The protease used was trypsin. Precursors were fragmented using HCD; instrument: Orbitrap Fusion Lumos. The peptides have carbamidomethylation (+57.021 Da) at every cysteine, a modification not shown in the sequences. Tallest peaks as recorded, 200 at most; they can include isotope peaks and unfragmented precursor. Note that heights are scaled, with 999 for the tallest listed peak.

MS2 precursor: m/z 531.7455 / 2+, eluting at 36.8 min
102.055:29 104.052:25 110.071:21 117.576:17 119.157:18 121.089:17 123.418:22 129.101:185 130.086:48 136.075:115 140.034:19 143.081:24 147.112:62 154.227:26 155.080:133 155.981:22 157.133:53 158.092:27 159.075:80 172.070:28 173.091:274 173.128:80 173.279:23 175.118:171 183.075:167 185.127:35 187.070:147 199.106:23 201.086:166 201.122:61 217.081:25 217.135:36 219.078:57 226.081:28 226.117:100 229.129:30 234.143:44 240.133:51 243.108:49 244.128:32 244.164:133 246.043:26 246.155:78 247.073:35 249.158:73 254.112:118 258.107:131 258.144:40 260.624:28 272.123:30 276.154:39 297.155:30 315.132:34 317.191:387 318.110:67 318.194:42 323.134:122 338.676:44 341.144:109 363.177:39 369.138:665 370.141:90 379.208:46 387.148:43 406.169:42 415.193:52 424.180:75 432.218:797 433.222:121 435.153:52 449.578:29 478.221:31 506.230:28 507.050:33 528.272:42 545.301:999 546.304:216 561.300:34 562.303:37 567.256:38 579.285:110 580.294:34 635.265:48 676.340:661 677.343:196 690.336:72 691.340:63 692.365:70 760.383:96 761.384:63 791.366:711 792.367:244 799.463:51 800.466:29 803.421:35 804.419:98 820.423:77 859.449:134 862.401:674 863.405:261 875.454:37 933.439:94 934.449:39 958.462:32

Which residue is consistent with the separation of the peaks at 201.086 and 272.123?
Peak-to-peak difference 71.037; matches alanine (A), residue mass 71.037.

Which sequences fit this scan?
EAADMLDAAR, probability 0.99

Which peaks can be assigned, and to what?
545.301 [y5], 432.218 [y4], 791.366 [y7], 862.401 [y8], 369.138 [b4-H2O], 676.340 [y6], 317.191 [y3], 173.091 [a2], 863.405 [y8 13C], 792.367 [y7 13C], 546.304 [y5 13C], 677.343 [y6 13C], 175.118 [y1], 183.075 [b2-H2O], 201.086 [b2], 187.070 [int AD], 258.107 [int AAD], 433.222 [y4 13C], 254.112 [b3-H2O], 933.439 [y9], 370.141 [b4-H2O 13C], 159.075 [int AD-CO], 246.155 [y2], 318.110 [int ADM], 219.078 [int DM-CO], 415.193 [y4-NH3], 338.676 [y6++], 387.148 [b4], 528.272 [y5-NH3], 318.194 [y3 13C], 934.449 [y9 13C], 247.073 [int DM], 244.128 [a3], 272.123 [b3], 229.129 [y2-NH3], 102.055 [a1], 158.092 [y1-NH3], 104.052 [M immonium], 143.081 [int AA]

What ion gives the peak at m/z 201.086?
The ion b2 accounts for m/z 201.086: the first 2 residues (EA), charge 1+.

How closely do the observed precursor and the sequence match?
The deviation from the calculated m/z of 531.7479 is -4.4 ppm.